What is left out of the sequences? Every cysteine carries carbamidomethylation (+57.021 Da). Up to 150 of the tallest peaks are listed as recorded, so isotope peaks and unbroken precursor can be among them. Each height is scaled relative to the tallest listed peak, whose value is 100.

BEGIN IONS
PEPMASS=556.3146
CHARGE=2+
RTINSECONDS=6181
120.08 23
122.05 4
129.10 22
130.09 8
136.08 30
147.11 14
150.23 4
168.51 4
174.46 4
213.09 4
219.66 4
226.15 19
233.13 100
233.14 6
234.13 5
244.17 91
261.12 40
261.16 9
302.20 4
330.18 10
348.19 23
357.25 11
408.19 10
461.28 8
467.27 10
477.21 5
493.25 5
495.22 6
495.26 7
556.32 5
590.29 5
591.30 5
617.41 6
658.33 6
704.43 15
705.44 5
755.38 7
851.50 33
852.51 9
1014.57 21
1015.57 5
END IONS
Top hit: PYFSLFLPK [99%]
PTMs: none | Calculated mass: 1110.6114 Da | Mass error: +2.9 ppm | Bonds covered: 7 of 8 | Protein match: Uncharacterized protein LOC113498449 (LOC113498449, A0A7E5W0W7) | Position in protein: 746-754 | Precursor neutral mass: 1110.615 Da
Ion assignments:
immonium F	120.08
y1-H2O	129.10
y1-NH3	130.09
immonium Y	136.08
y1	147.11
y2-H2O	226.15
a2	233.13
a2+i	234.13
y2	244.17
b2	261.12
int. LF	261.16
int. FSL-H2O	330.18
int. FSL	348.19
y3	357.25
b3	408.19
int. SLFL	461.28
b4-H2O	477.21
b4	495.22
int. FSLF	495.26
b5-H2O	590.29
y5	617.41
y6	704.43
y6+i	705.44
b6	755.38
y7	851.50
y7+i	852.51
y8	1014.57
y8+i	1015.57

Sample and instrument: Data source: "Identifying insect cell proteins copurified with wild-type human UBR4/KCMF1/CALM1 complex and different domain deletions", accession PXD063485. The sample was sourced from Trichoplusia ni. The sample: strain: High Five cells; material: purified recombinant human UBR4/KCMF1/CALM1 complex with copurified insect proteins; extract: HisTrap affinity and size-exclusion purification. The protease used was trypsin. Setup: Orbitrap Exploris 480, HCD.